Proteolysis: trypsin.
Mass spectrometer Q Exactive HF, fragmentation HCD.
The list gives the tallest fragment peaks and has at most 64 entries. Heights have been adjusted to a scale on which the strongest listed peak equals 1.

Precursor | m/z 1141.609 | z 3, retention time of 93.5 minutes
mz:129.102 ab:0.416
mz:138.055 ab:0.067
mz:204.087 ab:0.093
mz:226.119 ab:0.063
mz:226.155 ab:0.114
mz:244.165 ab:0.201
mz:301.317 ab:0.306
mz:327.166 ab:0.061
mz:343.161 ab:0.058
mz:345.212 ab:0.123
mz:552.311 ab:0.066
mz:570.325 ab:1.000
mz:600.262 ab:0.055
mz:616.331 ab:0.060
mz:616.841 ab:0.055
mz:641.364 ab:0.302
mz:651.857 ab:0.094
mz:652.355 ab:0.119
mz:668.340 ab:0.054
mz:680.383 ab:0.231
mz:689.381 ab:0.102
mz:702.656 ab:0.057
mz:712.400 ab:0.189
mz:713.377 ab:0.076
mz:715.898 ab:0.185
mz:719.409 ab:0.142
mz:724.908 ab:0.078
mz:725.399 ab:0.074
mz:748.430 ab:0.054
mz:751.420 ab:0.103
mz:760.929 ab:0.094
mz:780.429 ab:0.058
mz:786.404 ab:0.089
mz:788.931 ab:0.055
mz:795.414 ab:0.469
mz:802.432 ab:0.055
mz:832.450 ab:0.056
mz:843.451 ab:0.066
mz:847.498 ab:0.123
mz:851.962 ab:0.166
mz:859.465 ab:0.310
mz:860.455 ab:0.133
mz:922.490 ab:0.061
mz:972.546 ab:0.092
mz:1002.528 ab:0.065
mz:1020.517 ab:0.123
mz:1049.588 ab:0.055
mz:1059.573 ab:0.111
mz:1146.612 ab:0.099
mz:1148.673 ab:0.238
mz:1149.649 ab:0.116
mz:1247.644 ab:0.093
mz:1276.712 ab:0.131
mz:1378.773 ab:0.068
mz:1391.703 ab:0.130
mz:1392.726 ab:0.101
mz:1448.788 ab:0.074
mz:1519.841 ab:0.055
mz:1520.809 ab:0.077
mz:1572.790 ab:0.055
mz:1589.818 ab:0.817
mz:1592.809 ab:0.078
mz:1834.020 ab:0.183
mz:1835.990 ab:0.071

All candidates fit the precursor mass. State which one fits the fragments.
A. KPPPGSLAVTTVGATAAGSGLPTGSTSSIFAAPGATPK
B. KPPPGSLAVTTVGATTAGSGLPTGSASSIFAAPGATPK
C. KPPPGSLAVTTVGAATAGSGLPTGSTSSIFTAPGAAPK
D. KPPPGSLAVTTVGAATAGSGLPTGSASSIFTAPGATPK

Option A, KPPPGSLAVTTVGATAAGSGLPTGSTSSIFAAPGATPK.

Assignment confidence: 99%
Assignments: 129.102 is y1-18 | 226.119 is internal-APG | 226.155 is b2 | 244.165 is y2 | 327.166 is internal-PGAT | 343.161 is internal-PTGS | 345.212 is y3 | 552.311 is y6-18 | 570.325 is y6 | 641.364 is y7 | 680.383 is b15-18^2 | 689.381 is b15^2 | 712.400 is y8 | 715.898 is b16-18^2 | 724.908 is b16^2 | 748.430 is b8 | 751.420 is b17-18^2 | 780.429 is b18-17^2 | 786.404 is y17-18^2 | 788.931 is b18^2 | 795.414 is y17^2 | 832.450 is b19^2 | 843.451 is y18-17^2 | 847.498 is b9 | 851.962 is y18^2 | 859.465 is y9 | 972.546 is y10 | 1049.588 is b11 | 1059.573 is y11 | 1146.612 is y12 | 1148.673 is b12 | 1247.644 is y13 | 1276.712 is b14 | 1391.703 is y15 | 1448.788 is b16 | 1519.841 is b17 | 1572.790 is y17-17 | 1589.818 is y17 | 1834.020 is b21